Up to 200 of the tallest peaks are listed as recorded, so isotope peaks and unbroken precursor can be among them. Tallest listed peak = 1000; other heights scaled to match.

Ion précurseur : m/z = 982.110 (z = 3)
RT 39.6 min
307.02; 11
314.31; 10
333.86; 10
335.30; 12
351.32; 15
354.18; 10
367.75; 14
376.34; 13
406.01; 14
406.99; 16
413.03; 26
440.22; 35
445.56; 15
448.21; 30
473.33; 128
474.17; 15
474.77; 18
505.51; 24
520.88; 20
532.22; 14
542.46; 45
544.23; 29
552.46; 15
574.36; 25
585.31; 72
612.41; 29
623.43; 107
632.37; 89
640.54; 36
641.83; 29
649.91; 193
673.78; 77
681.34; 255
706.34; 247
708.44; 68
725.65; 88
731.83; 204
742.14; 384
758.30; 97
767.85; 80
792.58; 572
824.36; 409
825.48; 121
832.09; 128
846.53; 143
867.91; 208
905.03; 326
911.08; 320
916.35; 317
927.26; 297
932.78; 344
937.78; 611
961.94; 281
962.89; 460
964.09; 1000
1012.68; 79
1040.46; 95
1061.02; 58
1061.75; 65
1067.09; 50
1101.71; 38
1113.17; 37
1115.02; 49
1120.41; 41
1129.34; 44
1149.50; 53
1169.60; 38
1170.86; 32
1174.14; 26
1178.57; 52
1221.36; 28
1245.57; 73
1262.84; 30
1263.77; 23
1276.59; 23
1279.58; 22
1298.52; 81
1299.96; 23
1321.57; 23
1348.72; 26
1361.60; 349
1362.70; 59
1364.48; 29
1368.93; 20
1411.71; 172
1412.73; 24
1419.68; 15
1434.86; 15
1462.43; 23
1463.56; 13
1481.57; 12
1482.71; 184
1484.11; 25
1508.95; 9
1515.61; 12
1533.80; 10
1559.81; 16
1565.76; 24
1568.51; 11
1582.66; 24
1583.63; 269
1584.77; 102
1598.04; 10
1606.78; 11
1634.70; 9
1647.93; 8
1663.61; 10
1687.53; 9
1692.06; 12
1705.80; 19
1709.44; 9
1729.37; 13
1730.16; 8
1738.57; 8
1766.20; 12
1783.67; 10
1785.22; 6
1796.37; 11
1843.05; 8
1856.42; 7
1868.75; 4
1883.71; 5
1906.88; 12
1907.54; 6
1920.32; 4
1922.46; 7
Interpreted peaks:
- 792.58: b13++
- 824.36: y5
- 742.14: b12++
- 1361.60: y10
- 932.78: b16-H3PO4++
- 1583.63: b13
- 681.34: y10++
- 706.34: b11++
- 731.83: y11++
- 649.91: b10++
- 1482.71: b12
- 1411.71: b11
- 473.33: y2
- 832.09: b14-H2O++
- 825.48: y5 isotope
- 1584.77: b13 isotope
- 758.30: y12-H2O++
- 1040.46: b8
- 632.37: y10-H3PO4++
- 1298.52: b10
- 1061.75: y18-H3PO4++
- 1362.70: y10 isotope
- 1149.50: y8
- 1067.09: y17++
- 542.46: y3-H3PO4
- 1169.60: b9
- 448.21: y6++
- 544.23: b4-H2O
- 1412.73: b11 isotope
- 1565.76: b13-H2O
- 474.17: y2 isotope
Top candidate: [TMT6plex]-SASSYSDIEEIATPDS[Phospho]SAPSS[Phospho]PK[TMT6plex]
Confidence in the match: 70%
Also possible: [TMT6plex]-SASSYSDIEEIATPDSS[Phospho]APSS[Phospho]PK[TMT6plex] (25%)
Protein match: Neuron navigator 1 (NAV1, Q8NEY1)
Measured neutral mass: 2943.308 Da

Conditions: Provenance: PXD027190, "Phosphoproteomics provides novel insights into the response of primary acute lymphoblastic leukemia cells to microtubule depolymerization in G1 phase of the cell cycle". Species of origin: Homo sapiens. The study asks which protein expression and phosphorylation changes follow microtubule depolymerization by vincristine in G1-phase primary acute lymphoblastic leukemia cells. Elutriated G1 cells were treated with vehicle or vincristine for 12 h, with or without palbociclib pretreatment to block death induction, in biological triplicate and measured by TMT-multiplexed phosphoproteomics and total proteomics. RIPA lysis, FASP trypsin/LysC digestion, TMT10-plex labelling, TiO2 and Fe-NTA phosphopeptide enrichment, basic pH RP fractionation into 18 super-fractions, nanoLC C18, Orbitrap Fusion Lumos SPS-MS3. Sample details: strain: ALL-5 primary acute lymphoblastic leukemia cells; material: cells (G1 phase, elutriated); health: acute lymphoblastic leukemia; medium: Iscove's Modified Dulbecco's Medium with supplements; extract: phosphopeptide enriched (TiO2 and Fe-NTA). The peptides result from digestion with trypsin. Spectra from Orbitrap Fusion Lumos. Low-resolution MS/MS; allow 0.5 m/z on fragment masses.